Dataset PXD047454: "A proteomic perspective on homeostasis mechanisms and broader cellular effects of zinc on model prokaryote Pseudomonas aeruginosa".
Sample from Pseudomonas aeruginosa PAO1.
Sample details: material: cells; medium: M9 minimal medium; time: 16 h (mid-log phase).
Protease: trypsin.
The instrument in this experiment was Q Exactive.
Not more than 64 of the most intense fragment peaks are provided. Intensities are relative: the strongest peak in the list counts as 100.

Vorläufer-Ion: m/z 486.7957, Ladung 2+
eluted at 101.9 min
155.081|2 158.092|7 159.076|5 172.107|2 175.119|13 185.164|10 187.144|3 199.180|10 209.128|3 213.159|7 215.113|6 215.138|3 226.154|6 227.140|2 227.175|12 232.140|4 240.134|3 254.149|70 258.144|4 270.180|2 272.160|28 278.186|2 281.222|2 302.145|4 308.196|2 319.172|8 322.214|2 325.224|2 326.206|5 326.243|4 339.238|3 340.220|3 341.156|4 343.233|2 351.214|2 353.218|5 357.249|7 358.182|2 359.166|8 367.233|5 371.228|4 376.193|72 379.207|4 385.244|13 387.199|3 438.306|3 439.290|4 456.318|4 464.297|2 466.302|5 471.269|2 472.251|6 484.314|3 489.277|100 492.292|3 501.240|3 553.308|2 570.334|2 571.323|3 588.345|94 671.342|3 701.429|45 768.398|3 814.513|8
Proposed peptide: GTLLVLGSGR
Match probability: 99%
PTMs: none
Mass error: +0.5 ppm
Matched intensity: 88%
Backbone bonds with an ion: 8 of 9
Protein's organism: Pseudomonas aeruginosa
Precursor neutral mass: 971.577 Da
What each peak is: 489.277 is y5; 588.345 is y6; 376.193 is y4; 254.149 is b3-H2O; 701.429 is y7; 272.160 is b3; 385.244 is b4; 175.119 is y1; 227.175 is internal LL; 199.180 is internal LL-CO; 185.164 is internal LV-CO; 359.166 is y4-NH3; 814.513 is y8; 319.172 is y3; 213.159 is internal LV; 357.249 is a4; 158.092 is y1-NH3; 472.251 is y5-NH3; 215.113 is y2-NH3; 466.302 is b5-H2O; 159.076 is b2; 367.233 is b4-H2O; 302.145 is y3-NH3; 456.318 is a5; 258.144 is internal LGS; 326.243 is internal LLV; 232.140 is y2; 484.314 is b5; 240.134 is internal LGS-H2O; 571.323 is y6-NH3; 215.138 is internal TL; 187.144 is internal TL-CO; 358.182 is y4-H2O; 270.180 is internal VLG; 570.334 is y6-H2O; 471.269 is y5-H2O; 351.214 is y7 2+